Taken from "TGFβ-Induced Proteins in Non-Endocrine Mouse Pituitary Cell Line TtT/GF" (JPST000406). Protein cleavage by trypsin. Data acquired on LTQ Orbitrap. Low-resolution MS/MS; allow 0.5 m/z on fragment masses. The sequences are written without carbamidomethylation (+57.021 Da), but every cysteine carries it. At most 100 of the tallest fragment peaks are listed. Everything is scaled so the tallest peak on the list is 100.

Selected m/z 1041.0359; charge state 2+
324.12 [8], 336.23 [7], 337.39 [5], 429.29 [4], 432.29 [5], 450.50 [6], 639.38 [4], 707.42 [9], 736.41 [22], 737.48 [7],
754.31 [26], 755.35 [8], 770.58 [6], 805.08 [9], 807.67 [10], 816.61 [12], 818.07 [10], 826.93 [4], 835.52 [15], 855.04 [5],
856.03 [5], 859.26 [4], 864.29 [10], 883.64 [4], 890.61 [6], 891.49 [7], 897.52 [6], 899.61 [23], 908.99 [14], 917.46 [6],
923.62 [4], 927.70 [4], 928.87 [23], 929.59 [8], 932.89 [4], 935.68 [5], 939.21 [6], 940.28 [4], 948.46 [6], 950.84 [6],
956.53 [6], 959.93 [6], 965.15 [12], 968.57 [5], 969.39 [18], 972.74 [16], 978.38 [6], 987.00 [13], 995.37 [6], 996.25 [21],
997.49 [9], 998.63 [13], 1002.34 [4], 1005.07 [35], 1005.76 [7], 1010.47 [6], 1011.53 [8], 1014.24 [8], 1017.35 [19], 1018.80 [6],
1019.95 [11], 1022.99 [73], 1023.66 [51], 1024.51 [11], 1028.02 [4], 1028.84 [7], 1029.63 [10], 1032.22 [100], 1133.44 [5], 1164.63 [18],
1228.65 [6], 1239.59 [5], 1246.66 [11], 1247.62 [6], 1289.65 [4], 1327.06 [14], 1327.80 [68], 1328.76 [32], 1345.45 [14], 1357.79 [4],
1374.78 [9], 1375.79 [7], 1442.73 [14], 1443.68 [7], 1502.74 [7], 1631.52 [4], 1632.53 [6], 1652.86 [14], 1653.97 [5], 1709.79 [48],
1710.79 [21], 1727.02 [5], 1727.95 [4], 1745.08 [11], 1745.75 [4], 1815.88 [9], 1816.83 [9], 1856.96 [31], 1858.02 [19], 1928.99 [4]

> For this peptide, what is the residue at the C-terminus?
Lysine (K).

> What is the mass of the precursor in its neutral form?
First m/z − 1.00728, then × 2: 2080.057 Da.

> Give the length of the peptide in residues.
The peptide is 18 residues long.

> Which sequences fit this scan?
HSFGPLDYESLQQELALK[Label:13C(6)]
Chance of being right: 0.99

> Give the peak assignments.
y6: 707.42
y7: 835.52
y8: 948.46
y10: 1164.63
y11: 1327.80
y12: 1442.73
y14: 1652.86
y14²⁺: 826.93
y15: 1709.79
y16: 1856.96
y16²⁺: 928.87
y17²⁺: 972.74
b4: 429.29
b6: 639.38
b7: 754.31
b8: 917.46
b10: 1133.44
b11: 1246.66
b13: 1502.74
b14²⁺: 816.61
b16: 1815.88
b17: 1928.99
b17²⁺: 965.15
y4-H2O: 432.29
y14-H2O²⁺: 818.07
b7-H2O: 736.41
b11-H2O: 1228.65
p-H2O²⁺: 1032.22
b7-H2O 13C: 737.48
b7 13C: 755.35
b11 13C: 1247.62
y11 13C: 1328.76
y12 13C: 1443.68
y14 13C: 1653.97
y15 13C: 1710.79
b16 13C: 1816.83
y16 13C: 1858.02

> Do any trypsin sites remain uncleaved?
No.

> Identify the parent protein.
Isoform 2 of Glutaminase kidney isoform, mitochondrial (Gls, D3Z7P3-2), residues 556 to 573.

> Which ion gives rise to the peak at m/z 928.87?
m/z 928.87 is assigned as y16²⁺, that is, the last 16 residues (FGPLDYESLQQELALK), charge 2+.

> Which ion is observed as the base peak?
The signal at m/z 1032.22 is annotated p-H2O²⁺: the whole peptide after loss of water.